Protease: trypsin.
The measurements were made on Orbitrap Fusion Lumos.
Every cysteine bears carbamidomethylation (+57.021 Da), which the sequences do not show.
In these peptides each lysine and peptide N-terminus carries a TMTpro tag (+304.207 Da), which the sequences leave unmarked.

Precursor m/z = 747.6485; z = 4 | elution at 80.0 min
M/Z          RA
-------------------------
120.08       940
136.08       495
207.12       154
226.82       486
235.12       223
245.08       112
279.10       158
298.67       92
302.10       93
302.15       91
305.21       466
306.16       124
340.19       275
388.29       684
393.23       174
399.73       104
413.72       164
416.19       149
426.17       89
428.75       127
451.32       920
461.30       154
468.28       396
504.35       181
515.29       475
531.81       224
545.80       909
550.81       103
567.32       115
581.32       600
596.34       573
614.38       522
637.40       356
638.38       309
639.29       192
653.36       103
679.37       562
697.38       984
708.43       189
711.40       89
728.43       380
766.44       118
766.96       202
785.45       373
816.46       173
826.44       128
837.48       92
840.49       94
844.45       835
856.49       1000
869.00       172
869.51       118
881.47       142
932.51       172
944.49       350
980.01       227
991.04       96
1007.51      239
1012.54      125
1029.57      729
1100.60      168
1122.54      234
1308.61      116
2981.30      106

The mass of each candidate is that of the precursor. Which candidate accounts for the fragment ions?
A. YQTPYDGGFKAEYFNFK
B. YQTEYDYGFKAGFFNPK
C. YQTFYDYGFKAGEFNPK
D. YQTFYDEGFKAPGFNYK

Candidate D: YQTFYDEGFKAPGFNYK. b and y ion matches: 4 for A, 5 for B, 8 for C and 21 for D.

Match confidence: very high
Identified fragments:
imm F 120.08
imm Y 136.08
DE internal 245.08
YD internal 279.10
DEG internal 302.10
PGF internal 302.15
tag ion 305.21
PGFN internal 416.19
FYD internal 426.17
y1 451.32
b1 468.28
KA internal 504.35
y6++ 515.29
y7++ 550.81
b2 596.34
y2 614.38
GFK internal 637.40
b3-H2O 679.37
b3 697.38
GFKA internal 708.43
y3-NH3 711.40
y3 728.43
EGFK internal 766.44
y8++ 766.96
a4 816.46
b4-H2O 826.44
y9++ 840.49
b4 844.45
y10++ 869.00
y5 932.51
b10++ 944.49
b11++ 980.01
y12++ 991.04
b5 1007.51
y6-NH3 1012.54
y6 1029.57
y7 1100.60
b6 1122.54
b8 1308.61